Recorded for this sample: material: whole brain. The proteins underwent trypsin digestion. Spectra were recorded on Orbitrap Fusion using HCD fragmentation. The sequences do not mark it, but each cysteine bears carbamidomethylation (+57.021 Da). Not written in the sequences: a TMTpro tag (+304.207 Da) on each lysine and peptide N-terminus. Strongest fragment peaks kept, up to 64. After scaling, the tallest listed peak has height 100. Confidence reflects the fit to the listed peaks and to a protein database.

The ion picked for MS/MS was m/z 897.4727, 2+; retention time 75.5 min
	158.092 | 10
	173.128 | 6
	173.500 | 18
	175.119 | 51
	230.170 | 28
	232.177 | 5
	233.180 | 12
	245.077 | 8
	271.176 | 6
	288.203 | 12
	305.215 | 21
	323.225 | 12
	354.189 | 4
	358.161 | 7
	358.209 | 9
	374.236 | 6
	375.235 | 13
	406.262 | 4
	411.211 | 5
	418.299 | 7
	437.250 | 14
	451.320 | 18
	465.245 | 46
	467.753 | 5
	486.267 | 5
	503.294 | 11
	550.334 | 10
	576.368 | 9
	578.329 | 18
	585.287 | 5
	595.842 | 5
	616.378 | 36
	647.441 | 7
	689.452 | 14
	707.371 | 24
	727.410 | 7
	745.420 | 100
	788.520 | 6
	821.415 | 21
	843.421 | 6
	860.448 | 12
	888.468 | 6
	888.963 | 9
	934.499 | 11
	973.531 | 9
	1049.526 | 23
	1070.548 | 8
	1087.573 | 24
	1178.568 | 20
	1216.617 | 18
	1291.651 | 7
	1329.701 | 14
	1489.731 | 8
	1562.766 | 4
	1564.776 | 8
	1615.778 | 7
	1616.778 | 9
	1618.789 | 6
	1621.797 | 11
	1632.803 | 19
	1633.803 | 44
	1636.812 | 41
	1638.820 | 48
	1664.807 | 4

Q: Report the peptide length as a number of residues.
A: Residue count: 12.

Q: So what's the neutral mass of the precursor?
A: Subtract 1.00728 from the m/z and multiply the result by 2: 1792.931 Da.

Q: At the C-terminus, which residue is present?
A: It is arginine (R).

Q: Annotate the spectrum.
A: y1-NH3 (158.092), y1 (175.119), int(DE) (245.077), y2-NH3 (271.176), y2 (288.203), intact tag (305.215), int(LDE) (358.161), y3-NH3 (358.209), y3 (375.235), a1 (437.250), b1 (465.245), y4-NH3 (486.267), y4 (503.294), a2 (550.334), b2 (578.329), y5 (616.378), b3 (707.371), y6-H2O (727.410), y6 (745.420), b4 (821.415), y7-NH3 (843.421), y7 (860.448), parent-H2O^2 (888.468), parent-NH3^2 (888.963), b5 (934.499), y8 (973.531), b6 (1049.526), y9-NH3 (1070.548), y9 (1087.573), b7 (1178.568), y10 (1216.617), b8 (1291.651), y11 (1329.701)

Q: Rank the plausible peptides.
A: CIENLDELQSLR
ID confidence: confident, 99%

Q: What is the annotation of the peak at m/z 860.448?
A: m/z: 860.448 | Ion: y7 | Description: the last 7 residues (DELQSLR), charge 1+

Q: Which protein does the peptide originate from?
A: Protein phosphatase 1 regulatory subunit 7 (Ppp1r7, Q5HZV9), residues 112 to 123 (other genes whose proteins hold it: 1).

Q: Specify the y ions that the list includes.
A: y1, y2, y3, y4, y5, y6, y7, y8, y9, y10 and y11.